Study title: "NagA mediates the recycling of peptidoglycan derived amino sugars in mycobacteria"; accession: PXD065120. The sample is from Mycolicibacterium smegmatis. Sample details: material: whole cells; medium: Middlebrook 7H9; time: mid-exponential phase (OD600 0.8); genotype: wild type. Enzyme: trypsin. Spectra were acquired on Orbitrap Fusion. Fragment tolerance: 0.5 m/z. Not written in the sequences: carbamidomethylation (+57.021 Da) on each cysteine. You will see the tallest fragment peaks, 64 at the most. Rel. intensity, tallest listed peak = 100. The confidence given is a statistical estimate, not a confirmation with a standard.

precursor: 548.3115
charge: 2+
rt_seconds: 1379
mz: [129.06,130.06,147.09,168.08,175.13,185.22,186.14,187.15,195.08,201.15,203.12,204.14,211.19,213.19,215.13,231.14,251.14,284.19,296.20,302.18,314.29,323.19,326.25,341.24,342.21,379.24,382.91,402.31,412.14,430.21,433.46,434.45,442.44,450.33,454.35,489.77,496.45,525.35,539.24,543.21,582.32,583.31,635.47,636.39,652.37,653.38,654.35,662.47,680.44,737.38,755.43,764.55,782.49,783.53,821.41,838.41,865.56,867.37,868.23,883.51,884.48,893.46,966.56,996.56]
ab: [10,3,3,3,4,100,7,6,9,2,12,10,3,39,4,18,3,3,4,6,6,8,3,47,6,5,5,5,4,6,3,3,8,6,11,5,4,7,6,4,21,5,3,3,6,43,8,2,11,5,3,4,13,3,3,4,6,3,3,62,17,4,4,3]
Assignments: y1 +K = 147.09, y2 +G = 204.14, y3 +H = 341.24, y4 +I = 454.35, y5 +A = 525.35, y6 +G = 582.32, y7 +A = 653.38, y8 +E = 782.49, y9 +T = 883.51, y9++ = 442.44, y10 +I = 996.56, b2 +VI = 213.19, b3 +T = 314.29, b8 = 755.43, y1-H2O = 129.06, y3-H2O = 323.19, y9-H2O = 865.56, b2-H2O = 195.08, b3-H2O = 296.20, b8-H2O = 737.38, a2 = 185.22, y6 isotope = 583.31, y7 isotope = 654.35, y8 isotope = 783.53, y9 isotope = 884.48
First choice: VITEAGAIHGK
ID confidence: firm, 99%
Chemical formula: C48H82N14O15
Cleavages seen: 10 of 10
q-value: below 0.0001
Neutral mass: 1094.608 Da
Order taken from the database: none